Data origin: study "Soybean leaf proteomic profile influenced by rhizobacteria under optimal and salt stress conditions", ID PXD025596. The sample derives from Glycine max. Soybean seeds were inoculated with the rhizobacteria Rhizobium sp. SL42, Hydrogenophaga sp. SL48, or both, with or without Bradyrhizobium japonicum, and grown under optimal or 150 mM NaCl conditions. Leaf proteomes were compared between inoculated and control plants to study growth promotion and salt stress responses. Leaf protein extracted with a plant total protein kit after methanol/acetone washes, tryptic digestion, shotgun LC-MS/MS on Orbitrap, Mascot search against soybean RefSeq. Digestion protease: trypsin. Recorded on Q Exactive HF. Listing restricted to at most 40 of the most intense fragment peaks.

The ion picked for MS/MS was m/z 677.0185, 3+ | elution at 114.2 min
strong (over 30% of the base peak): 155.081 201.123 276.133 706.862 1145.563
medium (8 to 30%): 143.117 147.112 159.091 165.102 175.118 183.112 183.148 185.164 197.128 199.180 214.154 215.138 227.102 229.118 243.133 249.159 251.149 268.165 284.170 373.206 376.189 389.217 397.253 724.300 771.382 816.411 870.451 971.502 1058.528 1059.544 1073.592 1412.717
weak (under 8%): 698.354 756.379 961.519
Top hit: DIFQIPGISSTVNMEHIK
Estimated confidence: 99%
Calculated mass: 2028.0350 Da; Precursor mass error: -0.7 ppm; Observed mass: 2028.034 Da; Residues the ladder does not order: D1-I2, Q4-I5, P6-I8, S10-T11, N13-E15, H16-I17
Assigned peaks: {"y1+": 147.112, "y3+": 397.253, "y6+": 771.382, "y7+": 870.451, "y9+": 1058.528, "y10+": 1145.563, "y13+": 1412.717, "y13++": 706.862, "b2+": 229.118, "b3+": 376.189, "b9+": 971.502, "y13-NH3++": 698.354, "a2+": 201.123, "internal PG": 155.081, "internal HI": 251.149, "internal IPG": 268.165, "internal FQ": 276.133, "internal IFQ": 389.217}